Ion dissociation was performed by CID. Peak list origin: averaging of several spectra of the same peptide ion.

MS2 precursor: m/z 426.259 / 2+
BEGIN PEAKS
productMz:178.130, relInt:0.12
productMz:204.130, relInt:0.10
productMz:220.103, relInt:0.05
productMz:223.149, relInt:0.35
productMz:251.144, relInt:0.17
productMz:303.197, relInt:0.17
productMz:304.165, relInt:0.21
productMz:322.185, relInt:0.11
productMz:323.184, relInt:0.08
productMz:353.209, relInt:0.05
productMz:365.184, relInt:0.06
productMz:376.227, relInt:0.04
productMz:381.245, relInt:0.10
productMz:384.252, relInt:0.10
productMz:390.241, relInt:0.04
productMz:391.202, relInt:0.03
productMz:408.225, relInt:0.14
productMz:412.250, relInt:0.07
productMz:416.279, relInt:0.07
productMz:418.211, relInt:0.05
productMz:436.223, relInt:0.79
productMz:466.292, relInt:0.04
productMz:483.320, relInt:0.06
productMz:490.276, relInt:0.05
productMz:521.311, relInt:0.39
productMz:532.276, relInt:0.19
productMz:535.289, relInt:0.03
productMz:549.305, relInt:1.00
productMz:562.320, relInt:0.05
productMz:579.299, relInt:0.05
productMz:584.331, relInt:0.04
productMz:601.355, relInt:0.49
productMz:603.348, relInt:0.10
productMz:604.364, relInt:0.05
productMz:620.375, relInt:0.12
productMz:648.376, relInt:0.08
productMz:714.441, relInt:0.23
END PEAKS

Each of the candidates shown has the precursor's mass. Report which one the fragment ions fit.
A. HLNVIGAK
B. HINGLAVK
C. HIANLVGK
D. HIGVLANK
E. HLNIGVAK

Answer: C, HIANLVGK.

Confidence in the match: 0.99
Ions assigned: [(204.130, "y2"), (223.149, "a2"), (251.144, "b2"), (303.197, "y3"), (304.165, "b3-H2O"), (322.185, "b3"), (408.225, "a4"), (412.250, "internal IANL"), (416.279, "y4"), (418.211, "b4-H2O"), (436.223, "b4"), (521.311, "a5"), (532.276, "b5-NH3"), (549.305, "b5"), (584.331, "y6-NH3"), (601.355, "y6"), (620.375, "a6"), (648.376, "b6"), (714.441, "y7")]